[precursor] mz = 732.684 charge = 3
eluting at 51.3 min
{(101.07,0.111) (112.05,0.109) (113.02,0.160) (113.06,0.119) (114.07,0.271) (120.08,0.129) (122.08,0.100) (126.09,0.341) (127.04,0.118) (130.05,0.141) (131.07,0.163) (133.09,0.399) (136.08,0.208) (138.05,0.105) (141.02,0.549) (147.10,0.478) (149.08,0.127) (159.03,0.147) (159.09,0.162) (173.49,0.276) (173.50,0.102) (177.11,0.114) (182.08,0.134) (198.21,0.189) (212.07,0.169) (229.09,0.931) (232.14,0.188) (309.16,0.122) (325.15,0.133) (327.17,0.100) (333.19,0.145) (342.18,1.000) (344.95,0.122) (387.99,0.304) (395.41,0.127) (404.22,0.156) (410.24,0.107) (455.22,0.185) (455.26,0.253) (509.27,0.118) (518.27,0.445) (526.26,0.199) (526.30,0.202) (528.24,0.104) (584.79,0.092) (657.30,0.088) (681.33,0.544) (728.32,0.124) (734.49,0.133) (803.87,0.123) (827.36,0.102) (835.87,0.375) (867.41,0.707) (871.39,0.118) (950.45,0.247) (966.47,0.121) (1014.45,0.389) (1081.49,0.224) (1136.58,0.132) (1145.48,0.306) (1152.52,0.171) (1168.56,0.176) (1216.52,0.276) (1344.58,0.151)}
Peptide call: NNLLAPTQQAMM[+15.9949]WYNATGR
Posterior probability: 98%
Formula: C94H146N28O29S2 | Share of listed intensity explained: 60% | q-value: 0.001 | Precursor neutral mass: 2195.030 Da | Order not fixed by the main ion series: P6-Q8, G18-R19
Ion assignments:
101.07,imm(Q)
136.08,imm(Y)
159.09,imm(W)
212.07,b2-NH3
229.09,b2
232.14,y2
309.16,PTQ-H2O internal
325.15,b3-NH3
327.17,PTQ internal
333.19,y3
342.18,b3
404.22,y4
455.22,PTQQ internal
455.26,b4
509.27,b5-NH3
518.27,y5
526.26,PTQQA internal
526.30,b5
657.30,PTQQAM internal
681.33,y6
803.87,y14-CH4SO++
827.36,y14-NH3++
835.87,y14++
867.41,y7
871.39,y15++
950.45,y8-CH4SO
1014.45,y8
1081.49,y9-CH4SO
1145.48,y9
1152.52,y10-CH4SO
1216.52,y10
1344.58,y11

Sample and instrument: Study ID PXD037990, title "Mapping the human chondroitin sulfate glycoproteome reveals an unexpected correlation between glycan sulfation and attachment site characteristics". Recorded for this sample: organism: Homo sapiens; material: urine; clinical group: healthy; extract: strong anion exchange enriched chondroitin sulfate glycopeptides. Cleavage enzyme: trypsin. The spectra come from Orbitrap Fusion, and fragmentation was by HCD.